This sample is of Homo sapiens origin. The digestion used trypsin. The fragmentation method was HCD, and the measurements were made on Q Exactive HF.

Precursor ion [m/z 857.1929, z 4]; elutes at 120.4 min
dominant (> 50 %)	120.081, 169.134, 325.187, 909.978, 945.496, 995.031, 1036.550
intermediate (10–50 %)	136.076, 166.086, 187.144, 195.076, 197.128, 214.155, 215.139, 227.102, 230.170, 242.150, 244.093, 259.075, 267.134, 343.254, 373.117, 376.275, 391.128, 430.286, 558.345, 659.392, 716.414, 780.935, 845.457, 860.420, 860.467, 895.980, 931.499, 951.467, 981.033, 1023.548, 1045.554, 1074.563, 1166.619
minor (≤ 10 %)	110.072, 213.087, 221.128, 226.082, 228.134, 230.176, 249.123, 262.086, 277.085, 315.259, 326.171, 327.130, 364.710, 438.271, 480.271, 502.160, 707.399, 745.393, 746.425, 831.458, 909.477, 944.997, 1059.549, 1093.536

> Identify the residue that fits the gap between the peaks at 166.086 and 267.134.
They sit 101.048 apart, and that matches threonine (T) (residue mass 101.048).

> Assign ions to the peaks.
y1 +F (166.086) | y2 +T (267.134) | b1 +[TMT6plex]-L (343.254) | b2 +S (430.286) | b3 +Q (558.345) | b4 +T (659.392) | b5 +S (746.425) | b6 +N (860.467) | b8 +VD (1074.563) | b9(2+) +K[TMT6plex] (716.414) | b10(2+) +E (780.935) | b11(2+) +E (845.457) | b12(2+) +E (909.978) | b13(2+) +A (945.496) | b14(2+) +V (995.031) | b15(2+) +T (1045.554) | b17(2+) +IE (1166.619) | y2-H2O (249.123) | b15-H2O(2+) (1036.550) | a1 (315.259) | PV-CO internal (169.134) | TI-CO internal (187.144) | PV internal (197.128) | QL-CO internal (214.155) | TI internal (215.139) | NE-H2O internal (226.082) | EP internal (227.102) | VQ internal (228.134) | QL internal (242.150) | NE internal (244.093) | EM[Oxidation]-H2O internal (259.075) | M[Oxidation]N internal (262.086) | EM[Oxidation] internal (277.085) | PVQ internal (325.187) | EPV internal (326.171) | EM[Oxidation]N-H2O internal (373.117) | EM[Oxidation]N internal (391.128) | PVQL internal (438.271) | K[TMT6plex]EEE internal (745.393) | imm. F (120.081) | cleaved tag (230.170)

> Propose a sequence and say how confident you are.
[TMT6plex]-LSQTSNVDK[TMT6plex]EEEAVTIEM[Oxidation]NEPVQLTF
Confidence: 0.98

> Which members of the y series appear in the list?
y1 and y2.

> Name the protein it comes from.
Proliferating cell nuclear antigen (PCNA, P12004), residues 182 to 207.